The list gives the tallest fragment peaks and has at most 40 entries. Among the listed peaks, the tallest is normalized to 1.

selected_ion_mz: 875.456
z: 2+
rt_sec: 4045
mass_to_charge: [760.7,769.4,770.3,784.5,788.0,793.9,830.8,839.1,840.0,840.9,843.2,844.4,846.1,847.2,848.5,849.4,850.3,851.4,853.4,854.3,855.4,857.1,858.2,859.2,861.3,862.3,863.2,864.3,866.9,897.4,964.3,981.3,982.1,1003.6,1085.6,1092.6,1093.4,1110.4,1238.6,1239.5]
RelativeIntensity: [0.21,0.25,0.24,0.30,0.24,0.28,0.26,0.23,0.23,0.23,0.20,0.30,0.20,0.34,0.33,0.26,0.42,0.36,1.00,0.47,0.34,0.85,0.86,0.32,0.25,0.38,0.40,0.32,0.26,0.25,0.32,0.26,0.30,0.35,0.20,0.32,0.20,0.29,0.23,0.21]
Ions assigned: [(853.4, "y7"), (981.3, "y8"), (1110.4, "y9"), (1238.6, "y10"), (769.4, "b7"), (897.4, "b8"), (854.3, "y7 13C"), (1239.5, "y10 13C")]
Top candidate: LGLEVQEQPFFDTVK
Confidence: 0.90
Other contenders: n/a
Chemical formula: C81H124N18O25 | Explained intensity: 22% | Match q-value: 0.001

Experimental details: Digestion of the proteins employed trypsin. Fragmented by CID. MS2 resolution: low (0.5 m/z tolerance).